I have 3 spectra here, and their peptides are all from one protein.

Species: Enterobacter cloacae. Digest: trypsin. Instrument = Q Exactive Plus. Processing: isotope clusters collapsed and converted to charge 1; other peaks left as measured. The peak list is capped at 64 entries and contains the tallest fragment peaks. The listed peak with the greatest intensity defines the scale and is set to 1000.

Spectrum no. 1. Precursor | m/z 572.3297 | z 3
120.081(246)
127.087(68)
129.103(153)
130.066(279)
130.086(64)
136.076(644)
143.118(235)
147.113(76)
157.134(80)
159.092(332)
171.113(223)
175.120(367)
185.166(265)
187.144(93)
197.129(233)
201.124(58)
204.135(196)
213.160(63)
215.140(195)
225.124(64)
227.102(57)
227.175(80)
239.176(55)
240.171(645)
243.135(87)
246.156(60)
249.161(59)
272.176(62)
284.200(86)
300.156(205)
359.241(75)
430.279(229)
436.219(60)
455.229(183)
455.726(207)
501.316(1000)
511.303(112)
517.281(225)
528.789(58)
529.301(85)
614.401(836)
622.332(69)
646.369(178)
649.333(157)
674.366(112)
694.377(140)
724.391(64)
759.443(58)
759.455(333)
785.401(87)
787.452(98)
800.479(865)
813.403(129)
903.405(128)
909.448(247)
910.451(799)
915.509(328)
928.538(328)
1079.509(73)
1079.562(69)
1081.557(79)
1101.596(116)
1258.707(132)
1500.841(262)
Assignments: 136.08 imm Y, 159.09 imm W, 175.12 y1, 227.10 internal-PE, 246.16 y2, 359.24 y3, 430.28 y4, 501.32 y5, 511.30 b4, 614.40 y6, 646.37 a5, 674.37 b5, 759.46 a6, 787.45 b6, 800.48 y7, 915.51 b7, 928.54 y8, 1101.60 b8
Interpretation: RKPEYLQWLAALAR (prob. 99%)

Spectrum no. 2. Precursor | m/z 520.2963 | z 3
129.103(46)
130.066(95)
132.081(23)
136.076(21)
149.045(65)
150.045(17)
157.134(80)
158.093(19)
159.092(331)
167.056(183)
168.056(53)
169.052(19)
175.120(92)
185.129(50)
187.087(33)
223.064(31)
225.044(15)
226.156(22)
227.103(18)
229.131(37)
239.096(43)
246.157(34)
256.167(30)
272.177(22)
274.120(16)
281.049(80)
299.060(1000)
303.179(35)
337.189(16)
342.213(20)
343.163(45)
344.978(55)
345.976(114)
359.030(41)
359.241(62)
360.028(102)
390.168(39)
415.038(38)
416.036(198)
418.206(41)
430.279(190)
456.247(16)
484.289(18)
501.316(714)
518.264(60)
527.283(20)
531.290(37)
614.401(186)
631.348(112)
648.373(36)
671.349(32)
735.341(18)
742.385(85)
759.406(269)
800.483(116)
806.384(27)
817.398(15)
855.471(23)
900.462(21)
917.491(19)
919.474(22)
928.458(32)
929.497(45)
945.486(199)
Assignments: 136.08 imm Y, 157.13 internal-LA-CO, 158.09 y1-NH3, 159.09 imm W, 175.12 y1, 185.13 internal-LA, 226.16 b2, 227.10 internal-PE, 229.13 y2-NH3, 246.16 y2, 256.17 internal-LAA, 337.19 b3-H2O, 342.21 y3-NH3, 359.24 y3, 390.17 internal-PEY, 430.28 y4, 484.29 y5-NH3, 501.32 y5, 518.26 b4, 614.40 y6, 631.35 b5, 742.39 b6-NH3, 759.41 b6, 800.48 y7, 917.49 a7, 928.46 b7-NH3, 945.49 b7
Interpretation: KPEYLQWLAALAR (prob. 99%)

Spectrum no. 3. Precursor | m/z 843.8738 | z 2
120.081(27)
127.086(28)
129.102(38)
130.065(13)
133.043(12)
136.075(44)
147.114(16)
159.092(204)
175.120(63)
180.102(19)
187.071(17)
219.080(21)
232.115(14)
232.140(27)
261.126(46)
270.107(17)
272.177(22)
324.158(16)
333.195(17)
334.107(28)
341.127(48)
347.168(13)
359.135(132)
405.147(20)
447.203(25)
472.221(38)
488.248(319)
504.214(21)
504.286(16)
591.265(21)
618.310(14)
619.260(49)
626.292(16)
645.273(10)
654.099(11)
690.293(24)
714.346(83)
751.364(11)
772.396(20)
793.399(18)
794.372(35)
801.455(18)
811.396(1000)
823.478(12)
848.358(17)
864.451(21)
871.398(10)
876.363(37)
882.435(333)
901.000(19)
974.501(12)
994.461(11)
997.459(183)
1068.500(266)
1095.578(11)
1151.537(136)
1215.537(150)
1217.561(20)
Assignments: 159.09 imm W, 175.12 y1, 187.07 internal-AD, 219.08 internal-M(+15.99)A, 261.13 internal-LM(+15.99), 324.16 internal-PPE, 334.11 internal-M(+15.99)AD, 341.13 b3-H2O, 359.14 b3, 405.15 internal-M(+15.99)ADA, 472.22 b4, 488.25 y4, 591.27 a5, 619.26 b5, 626.29 b6-CH4SO, 690.29 b6, 714.35 y6, 793.40 y7-H2O, 794.37 y7-NH3, 811.40 y7, 876.36 b8, 882.44 y8, 997.46 y9, 1068.50 y10, 1151.54 y11-CH4SO, 1215.54 y11
Interpretation: GDWLM(+15.99)ADAPPEPSER (prob. 99%)

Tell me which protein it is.
Selenocysteine-specific elongation factor (selB, A0A7H8UBV5).

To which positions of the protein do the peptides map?
GDWLMADAPPEPSER (253-267), RKPEYLQWLAALAR (348-361), KPEYLQWLAALAR (349-361).

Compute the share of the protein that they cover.
The peptides include 29 of the 612 residues of the protein (5%).